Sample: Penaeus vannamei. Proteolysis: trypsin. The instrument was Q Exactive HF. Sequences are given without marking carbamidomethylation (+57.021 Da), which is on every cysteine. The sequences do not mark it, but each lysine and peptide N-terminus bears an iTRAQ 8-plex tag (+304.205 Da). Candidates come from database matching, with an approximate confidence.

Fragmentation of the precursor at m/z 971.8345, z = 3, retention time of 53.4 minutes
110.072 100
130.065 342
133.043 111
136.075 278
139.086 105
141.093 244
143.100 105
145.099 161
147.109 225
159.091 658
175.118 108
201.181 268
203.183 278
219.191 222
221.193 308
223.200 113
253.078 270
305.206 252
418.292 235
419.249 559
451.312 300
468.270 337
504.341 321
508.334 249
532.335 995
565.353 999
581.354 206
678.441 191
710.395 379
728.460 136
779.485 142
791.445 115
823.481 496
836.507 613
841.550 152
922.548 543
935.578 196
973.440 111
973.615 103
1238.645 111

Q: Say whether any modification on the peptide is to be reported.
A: None to report.

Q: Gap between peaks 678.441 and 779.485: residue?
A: A residue mass of 101.048, that of threonine (T), matches the observed gap of 101.044.

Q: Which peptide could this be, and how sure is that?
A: YIEIVSNDSGCWSYVGTIGGK - 0.99

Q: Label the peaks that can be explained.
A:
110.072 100 ?
130.065 342 ?
133.043 111 immonium C(cam)
136.075 278 immonium Y
139.086 105 ?
141.093 244 ?
143.100 105 ?
145.099 161 ?
147.109 225 ?
159.091 658 immonium W
175.118 108 ?
201.181 268 ?
203.183 278 ?
219.191 222 ?
221.193 308 ?
223.200 113 ?
253.078 270 ?
305.206 252 ?
418.292 235 ?
419.249 559 ?
451.312 300 y1
468.270 337 b1
504.341 321 ?
508.334 249 y2
532.335 995 ?
565.353 999 y3
581.354 206 b2
678.441 191 y4
710.395 379 b3
728.460 136 ?
779.485 142 y5
791.445 115 ?
823.481 496 b4
836.507 613 y6
841.550 152 ?
922.548 543 b5
935.578 196 y7
973.440 111 ?
973.615 103 ?
1238.645 111 b8

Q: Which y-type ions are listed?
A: y1, y2, y3, y4, y5, y6 and y7.

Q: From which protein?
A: Metalloendopeptidase (C7M84_020533, A0A3R7P5D9), residues 110 to 130 (other genes whose proteins hold it: 1).

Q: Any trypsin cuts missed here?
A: Zero missed sites.